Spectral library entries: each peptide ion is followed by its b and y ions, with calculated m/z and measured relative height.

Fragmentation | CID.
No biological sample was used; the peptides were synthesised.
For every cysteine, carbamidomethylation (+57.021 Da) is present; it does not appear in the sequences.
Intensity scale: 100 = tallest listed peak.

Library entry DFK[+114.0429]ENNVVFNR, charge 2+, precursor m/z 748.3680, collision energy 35
263.103 1 b2
289.162 16 y2
436.230 89 y3
505.241 47 b3
535.299 100 y4
617.320 91 y9^2+
634.283 40 b4
690.855 32 y10^2+
862.369 48 b6
961.437 31 b7
991.496 71 y8
1060.506 38 b8
1207.574 11 b9
1233.633 2 y9
1321.617 6 b10

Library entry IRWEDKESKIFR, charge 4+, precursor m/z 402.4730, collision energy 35
217.471 4 y5^3+
270.192 5 b2
341.526 20 y8^3+
414.722 11 b6^2+
429.235 11 b10^3+
435.271 77 y3
446.566 3 y10^3+
454.272 15 y7^2+
456.272 8 b3
479.243 36 b7^2+
498.600 20 y11^3+
511.785 19 y8^2+
522.759 10 b8^2+
563.366 2 y4
576.306 1 y9^2+
585.314 41 b4
586.807 100 b9^2+
650.398 5 y5
669.346 1 y10^2+
700.341 19 b5
779.441 3 y6
828.436 4 b6
957.479 2 b7

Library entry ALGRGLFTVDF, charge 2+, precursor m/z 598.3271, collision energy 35
185.128 1 b2
281.113 29 y2
380.182 5 y3
398.251 3 b4
408.740 4 b8^2+
455.272 2 b5
458.274 7 b9^2+
481.229 11 y4
506.267 12 y9^2+
515.788 100 b10^2+
562.809 4 y10^2+
568.357 19 b6
628.298 9 y5
715.425 27 b7
798.403 4 y7
816.473 17 b8
915.541 67 b9
1011.526 7 y9
1030.568 10 b10

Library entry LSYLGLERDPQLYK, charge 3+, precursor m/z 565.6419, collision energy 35
201.123 4 b2
364.187 3 b3
477.271 3 b4
524.277 4 b9^2+
581.317 1 y9^2+
609.828 21 y10^2+
648.372 5 y5
666.370 10 y11^2+
747.901 100 y12^2+
791.417 37 y13^2+

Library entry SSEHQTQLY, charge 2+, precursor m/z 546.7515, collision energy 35
182.081 31 y1
295.165 54 y2
335.643 1 b6^2+
399.672 13 b7^2+
423.224 6 y3
441.173 4 b4
456.215 100 b8^2+
459.719 2 y7^2+
503.235 1 y8^2+
524.271 12 y4
569.231 7 b5
652.330 5 y5
670.279 15 b6
789.389 1 y6
798.338 96 b7
911.422 78 b8

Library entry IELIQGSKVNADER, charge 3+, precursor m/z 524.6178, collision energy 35
243.134 15 b2
304.162 9 y2
356.218 8 b3
416.220 1 y7^2+
419.188 2 y3
435.258 1 b8^2+
459.736 2 y8^2+
469.302 5 b4
484.792 3 b9^2+
488.246 17 y9^2+
490.226 2 y4
541.814 1 b10^2+
552.276 16 y10^2+
577.332 1 b11^2+
597.361 3 b5
604.269 4 y5
608.818 15 y11^2+
634.846 4 b12^2+
665.360 100 y12^2+
703.337 2 y6
729.881 8 y13^2+
869.509 1 b8

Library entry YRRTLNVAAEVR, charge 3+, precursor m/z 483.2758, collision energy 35
175.119 5 y1
238.640 2 b3^2+
274.187 49 y2
403.230 5 y3
452.262 2 b7^2+
474.267 9 y4
487.780 2 b8^2+
523.299 11 b9^2+
545.304 9 y5
564.828 2 y10^2+
587.820 100 b10^2+
637.354 9 b11^2+
644.373 3 y6